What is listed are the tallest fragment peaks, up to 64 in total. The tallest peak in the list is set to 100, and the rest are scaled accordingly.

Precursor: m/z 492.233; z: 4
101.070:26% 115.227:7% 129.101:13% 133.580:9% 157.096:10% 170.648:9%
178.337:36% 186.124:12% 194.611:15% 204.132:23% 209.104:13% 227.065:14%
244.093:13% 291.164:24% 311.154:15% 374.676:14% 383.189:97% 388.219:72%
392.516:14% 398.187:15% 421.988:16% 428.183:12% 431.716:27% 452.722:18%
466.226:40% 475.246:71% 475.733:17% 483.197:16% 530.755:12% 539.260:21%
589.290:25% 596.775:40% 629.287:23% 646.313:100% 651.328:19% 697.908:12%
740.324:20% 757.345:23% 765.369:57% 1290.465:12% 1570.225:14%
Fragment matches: 101.070 is imm(Q); 129.101 is y1-H2O; 186.124 is y2-H2O; 194.611 is y4++; 204.132 is y2; 209.104 is b2; 244.093 is internal QD; 291.164 is y3; 374.676 is b7-NH3++; 383.189 is b7++; 388.219 is y4; 398.187 is b11+++; 431.716 is b8++; 466.226 is b9-H2O++; 475.246 is y5; 530.755 is b10-NH3++; 539.260 is b10++; 589.290 is y6; 596.775 is b11++; 629.287 is y7-NH3; 646.313 is y7; 651.328 is b6; 757.345 is y8-NH3; 765.369 is b7
Possible identities:
1. AHRGTQNPSQDQGNSPSGK: 99%
PTMs: none
Elemental formula: C77H124N30O31
Bond coverage: 12 of 18
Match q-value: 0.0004

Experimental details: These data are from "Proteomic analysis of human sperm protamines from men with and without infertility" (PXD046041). The biological source of the sample is Homo sapiens. Experimental condition: material: sperm; extract: acid-extracted protamines, gel bands of protamine 1 and 2. The digesting enzyme was trypsin. These spectra were measured on Orbitrap Fusion Lumos.